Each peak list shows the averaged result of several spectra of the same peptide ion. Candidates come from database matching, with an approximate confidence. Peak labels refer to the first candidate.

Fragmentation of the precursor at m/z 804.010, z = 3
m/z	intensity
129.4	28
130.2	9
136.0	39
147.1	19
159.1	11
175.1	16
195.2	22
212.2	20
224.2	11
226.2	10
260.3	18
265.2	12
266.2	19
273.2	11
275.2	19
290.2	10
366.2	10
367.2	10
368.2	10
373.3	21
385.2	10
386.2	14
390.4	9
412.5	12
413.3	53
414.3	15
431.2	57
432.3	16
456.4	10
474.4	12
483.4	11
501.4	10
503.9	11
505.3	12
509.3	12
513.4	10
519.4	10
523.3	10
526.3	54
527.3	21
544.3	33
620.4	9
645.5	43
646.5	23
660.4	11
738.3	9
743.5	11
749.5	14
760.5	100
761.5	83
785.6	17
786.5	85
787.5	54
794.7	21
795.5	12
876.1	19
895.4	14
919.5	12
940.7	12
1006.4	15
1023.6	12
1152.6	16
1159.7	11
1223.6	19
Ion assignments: y1 = 147.1; y2 = 275.2; y3 = 390.4; y4 = 505.3; y5 = 620.4; y7 = 895.4; y8 = 1023.6; y9 = 1152.6; y10 = 1223.6; y13++ = 794.7; y14++ = 876.1; y15++ = 940.7; b2 = 212.2; b6 = 660.4; y13-H2O++ = 785.6; b2-NH3 = 195.2; b3-H2O = 265.2; b4-H2O = 366.2; b4-NH3 = 367.2; b8-H2O = 919.5; b13-H2O++ = 749.5; b3-NH3 or b5++ = 266.2; b9-H2O or y8-NH3 = 1006.4; immonium Y = 136.0
Ranked matches:
1. NPATFEYNSYAEQM(+15.99)QDDDKK, near certain, 99%
Modifications: oxidation on M14; Monoisotopic mass: 2409.0067 Da; Intensity explained: 28%; Cleavages seen: 13 of 19; Stretches of unproven order: N1-P2, A3-F5, N8-Y10, M14-Q15

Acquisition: Sample source (organism): Zea mays. The fragmentation method was HCD. Fragment m/z values are accurate only to about 0.5.